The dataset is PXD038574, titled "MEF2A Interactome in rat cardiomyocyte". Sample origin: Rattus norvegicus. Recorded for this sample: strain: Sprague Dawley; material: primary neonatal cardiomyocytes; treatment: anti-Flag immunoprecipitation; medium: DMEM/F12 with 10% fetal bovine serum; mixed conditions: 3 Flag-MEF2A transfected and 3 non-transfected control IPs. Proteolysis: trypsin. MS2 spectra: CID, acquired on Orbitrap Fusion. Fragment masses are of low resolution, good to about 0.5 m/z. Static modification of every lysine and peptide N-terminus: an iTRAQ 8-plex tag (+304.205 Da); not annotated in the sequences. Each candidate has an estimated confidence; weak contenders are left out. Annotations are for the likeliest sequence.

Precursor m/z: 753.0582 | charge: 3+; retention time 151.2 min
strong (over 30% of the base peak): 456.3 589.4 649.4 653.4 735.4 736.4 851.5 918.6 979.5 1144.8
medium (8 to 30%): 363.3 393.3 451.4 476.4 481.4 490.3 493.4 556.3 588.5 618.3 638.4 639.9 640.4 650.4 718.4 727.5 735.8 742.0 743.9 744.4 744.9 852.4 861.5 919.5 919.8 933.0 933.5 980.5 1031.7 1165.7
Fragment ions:
393.3  y3 +AFR
736.4  y6 +DEV
851.5  y7 +N(+0.98)
979.5  y8 +Q
490.3  y8++
1165.7  b8
933.0  b14++
718.4  y6-H2O
918.6  y16-H2O++
639.9  y11++ or b9++
852.4  y7 isotope
980.5  y8 isotope
Assignment: VFEVSLADLQN(+0.98)DEVAFR - 0.75
Neutral mass: 2256.153 Da